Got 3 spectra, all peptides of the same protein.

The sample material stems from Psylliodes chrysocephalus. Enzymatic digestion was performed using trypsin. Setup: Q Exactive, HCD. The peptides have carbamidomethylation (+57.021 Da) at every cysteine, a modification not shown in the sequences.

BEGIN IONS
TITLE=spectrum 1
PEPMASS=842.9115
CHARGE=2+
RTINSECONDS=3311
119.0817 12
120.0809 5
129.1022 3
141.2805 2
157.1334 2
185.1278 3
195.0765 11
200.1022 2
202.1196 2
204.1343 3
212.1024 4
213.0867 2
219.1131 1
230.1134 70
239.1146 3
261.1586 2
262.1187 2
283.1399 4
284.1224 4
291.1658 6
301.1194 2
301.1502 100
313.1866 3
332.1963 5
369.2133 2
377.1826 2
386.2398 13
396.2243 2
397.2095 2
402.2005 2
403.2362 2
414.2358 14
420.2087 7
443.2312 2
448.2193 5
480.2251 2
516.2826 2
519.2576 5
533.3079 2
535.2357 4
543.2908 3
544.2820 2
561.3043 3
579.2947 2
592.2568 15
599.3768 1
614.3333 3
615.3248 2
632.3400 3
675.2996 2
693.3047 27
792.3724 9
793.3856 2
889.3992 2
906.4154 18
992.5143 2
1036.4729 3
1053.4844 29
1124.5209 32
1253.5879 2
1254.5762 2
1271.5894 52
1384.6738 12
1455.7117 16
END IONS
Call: TQAIFAFNVTGDESGK
Est. probability: 0.99
Ions assigned:
301.15 → b3
230.11 → b2
1271.59 → y12
1124.52 → y11
1053.48 → y10
693.30 → y7
906.42 → y9
1455.71 → y14
592.26 → y6
414.24 → b4
386.24 → a4
1384.67 → y13
792.37 → y8
420.21 → y4
291.17 → y3
332.20 → int(AIF)
120.08 → immonium F
284.12 → b3-NH3
535.24 → y5
283.14 → b3-H2O
212.10 → b2-H2O
204.13 → y2
614.33 → b6-H2O
313.19 → int(QAI)
543.29 → b5-H2O
632.34 → b6
129.10 → y1-H2O
185.13 → int(AI)
561.30 → b5
1253.59 → y12-H2O
200.10 → int(QA)
202.12 → a2
403.24 → int(AIFA)
157.13 → int(AI-CO)
397.21 → b4-NH3
533.31 → a5
402.20 → y4-H2O
213.09 → b2-NH3
396.22 → b4-H2O
675.30 → y7-H2O
480.23 → int(FAFN)
544.28 → b5-NH3
261.16 → int(IF)
992.51 → b9
262.12 → int(FN)
219.11 → int(FA)

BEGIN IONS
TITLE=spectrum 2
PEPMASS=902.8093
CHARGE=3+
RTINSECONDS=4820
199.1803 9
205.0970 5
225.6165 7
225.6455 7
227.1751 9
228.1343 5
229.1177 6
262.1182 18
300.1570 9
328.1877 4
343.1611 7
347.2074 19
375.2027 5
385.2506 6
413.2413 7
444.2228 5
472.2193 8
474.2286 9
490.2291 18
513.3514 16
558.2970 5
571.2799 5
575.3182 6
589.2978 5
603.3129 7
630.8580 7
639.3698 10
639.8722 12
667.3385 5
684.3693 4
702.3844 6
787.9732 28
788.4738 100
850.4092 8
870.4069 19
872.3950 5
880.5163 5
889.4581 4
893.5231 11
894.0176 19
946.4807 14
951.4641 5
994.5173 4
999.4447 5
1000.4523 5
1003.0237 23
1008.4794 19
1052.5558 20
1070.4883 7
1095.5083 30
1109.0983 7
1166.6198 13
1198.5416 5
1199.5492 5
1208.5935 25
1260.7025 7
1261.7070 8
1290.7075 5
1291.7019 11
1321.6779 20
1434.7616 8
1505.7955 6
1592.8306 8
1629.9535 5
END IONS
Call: FGGIDIVINNASAIILSGTGETEMKR
Est. probability: 0.99
Ions assigned:
1095.51 → y10
1208.59 → y11
1003.02 → y19(2+)
1321.68 → y12
1052.56 → y20(2+)
347.21 → a4
1008.48 → y9
490.23 → b5
262.12 → b3
946.48 → y18(2+)
1166.62 → y22(2+)
850.41 → y7
472.22 → b5-H2O
1434.76 → y13
1592.83 → y15
343.16 → int(GGID)
603.31 → b6
1109.10 → y21(2+)
575.32 → a6
702.38 → b7
1505.80 → y14
951.46 → y8
375.20 → b4
205.10 → b2
228.13 → int(GGI)
889.46 → y17(2+)
328.19 → int(DIV)
684.37 → b7-H2O
994.52 → y19-NH3(2+)

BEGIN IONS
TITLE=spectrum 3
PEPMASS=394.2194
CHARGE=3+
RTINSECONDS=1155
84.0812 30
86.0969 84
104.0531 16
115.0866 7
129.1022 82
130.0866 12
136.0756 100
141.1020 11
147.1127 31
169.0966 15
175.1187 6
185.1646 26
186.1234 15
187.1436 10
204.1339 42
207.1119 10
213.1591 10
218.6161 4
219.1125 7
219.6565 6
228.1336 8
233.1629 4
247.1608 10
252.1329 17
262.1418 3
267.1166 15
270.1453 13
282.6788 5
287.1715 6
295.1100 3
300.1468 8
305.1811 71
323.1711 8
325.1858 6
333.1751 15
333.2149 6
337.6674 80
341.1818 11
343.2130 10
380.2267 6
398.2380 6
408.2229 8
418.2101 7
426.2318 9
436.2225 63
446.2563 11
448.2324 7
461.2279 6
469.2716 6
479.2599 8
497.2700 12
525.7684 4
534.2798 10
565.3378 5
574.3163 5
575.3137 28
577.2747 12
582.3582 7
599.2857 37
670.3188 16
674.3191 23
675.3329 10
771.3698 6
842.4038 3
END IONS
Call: IKPATAYMTGK
Est. probability: 0.99
Ions assigned:
136.08 → immonium Y
86.10 → immonium L/I
129.10 → y1-H2O
305.18 → y3
436.22 → y4
204.13 → y2
599.29 → y5
147.11 → y1
84.08 → immonium K-NH3
252.13 → int(PAT-H2O)
670.32 → y6
104.05 → immonium M
267.12 → int(YM-CO)
186.12 → y2-H2O
169.10 → int(PA)
270.15 → int(PAT)
130.09 → y1-NH3
141.10 → int(PA-CO)
341.18 → int(PATA)
247.16 → b5-H2O(2+)
534.28 → y10(2+)
300.15 → y5(2+)
418.21 → y4-H2O
582.36 → b6
287.17 → y3-H2O
461.23 → y9-H2O(2+)
398.24 → int(KPAT)
771.37 → y7
565.34 → b6-NH3
282.68 → b6-H2O(2+)
218.62 → y4(2+)
525.77 → y10-NH3(2+)
295.11 → int(YM)
842.40 → y8

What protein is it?
Hydroxysteroid dehydrogenase-like protein 2 (PSYICH_LOCUS8619, A0A9P0GF12).

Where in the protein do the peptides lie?
FGGIDIVINNASAIILSGTGETEMKR (91-116), TQAIFAFNVTGDESGK (327-342), IKPATAYMTGK (382-392).

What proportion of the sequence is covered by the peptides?
covered=53; length=416 residues; coverage=13%